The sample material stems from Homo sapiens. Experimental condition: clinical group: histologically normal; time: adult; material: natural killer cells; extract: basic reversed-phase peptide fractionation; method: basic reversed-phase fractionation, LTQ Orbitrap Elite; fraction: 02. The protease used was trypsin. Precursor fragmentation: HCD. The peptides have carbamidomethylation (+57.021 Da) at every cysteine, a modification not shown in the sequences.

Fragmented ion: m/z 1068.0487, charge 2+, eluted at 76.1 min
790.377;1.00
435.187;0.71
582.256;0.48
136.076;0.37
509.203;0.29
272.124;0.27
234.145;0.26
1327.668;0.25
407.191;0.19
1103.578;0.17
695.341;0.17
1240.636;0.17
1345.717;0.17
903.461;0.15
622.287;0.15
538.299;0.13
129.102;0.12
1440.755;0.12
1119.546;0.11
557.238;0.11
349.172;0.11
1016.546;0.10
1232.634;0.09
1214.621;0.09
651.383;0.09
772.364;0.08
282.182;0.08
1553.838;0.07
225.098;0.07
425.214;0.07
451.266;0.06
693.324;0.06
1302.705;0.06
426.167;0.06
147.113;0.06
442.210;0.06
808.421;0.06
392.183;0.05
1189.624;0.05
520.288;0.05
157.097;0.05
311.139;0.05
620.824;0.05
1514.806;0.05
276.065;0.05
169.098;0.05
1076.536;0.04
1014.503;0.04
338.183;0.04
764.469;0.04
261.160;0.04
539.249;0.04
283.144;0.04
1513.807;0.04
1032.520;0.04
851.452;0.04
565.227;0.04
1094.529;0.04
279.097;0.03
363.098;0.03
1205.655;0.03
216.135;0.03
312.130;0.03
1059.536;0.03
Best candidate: (carb)-LDYFLLSHSLLPALCDSK (confident, 99%)
Modifications: carbamylation on the N-terminus; Molecular formula: C97H151N23O29S; Monoisotopic mass: 2134.0769 Da; Precursor error: +2.8 ppm; Share of listed intensity explained: 91%; Bonds covered: 17 of 17; Species: Homo sapiens; Residues whose order the peaks leave open: none
Fragment matches:
* 129.102 = a1
* 136.076 = imm. Y
* 147.113 = y1
* 157.097 = b1
* 169.098 = internal PA
* 216.135 = y2-H2O
* 225.098 = internal SH
* 234.145 = y2
* 261.160 = internal FL
* 272.124 = b2
* 276.065 = internal CD
* 279.097 = internal DY
* 282.182 = internal LPA
* 283.144 = internal YF-CO
* 311.139 = internal YF
* 312.130 = internal SHS
* 338.183 = internal LSH
* 349.172 = y3
* 363.098 = internal CDS
* 407.191 = a3
* 425.214 = internal LSHS
* 426.167 = internal DYF
* 435.187 = b3
* 442.210 = internal PALC
* 451.266 = internal LLSH
* 509.203 = y4
* 539.249 = internal DYFL
* 557.238 = internal PALCD
* 582.256 = b4
* 620.824 = y11++
* 622.287 = y5
* 693.324 = y6
* 695.341 = b5
* 772.364 = y7-H2O
* 790.377 = y7
* 808.421 = b6
* 903.461 = y8
* 1014.503 = b8-H2O
* 1016.546 = y9
* 1032.520 = b8
* 1059.536 = precursor-NH3++
* 1103.578 = y10
* 1119.546 = b9
* 1214.621 = b10-H2O
* 1232.634 = b10
* 1240.636 = y11
* 1327.668 = y12
* 1345.717 = b11
* 1440.755 = y13
* 1513.807 = b13
* 1514.806 = b13 M+1
* 1553.838 = y14